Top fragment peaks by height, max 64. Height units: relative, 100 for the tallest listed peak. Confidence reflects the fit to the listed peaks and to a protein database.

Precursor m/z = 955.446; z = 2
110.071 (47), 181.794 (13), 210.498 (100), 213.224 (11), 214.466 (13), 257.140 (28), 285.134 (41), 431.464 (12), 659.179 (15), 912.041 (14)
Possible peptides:
1) HFQTLDTGEFEESELK - 0.60
Observed mass: 1908.877 Da
Explained peaks:
mz,ion
110.071,immonium H
285.134,b2
257.140,a2

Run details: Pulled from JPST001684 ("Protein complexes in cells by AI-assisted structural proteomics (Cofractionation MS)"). Biological source: Bacillus subtilis subsp. subtilis str. 168. Experimental condition: strain: 168. The enzyme used for digestion was trypsin. Source instrument: Q Exactive.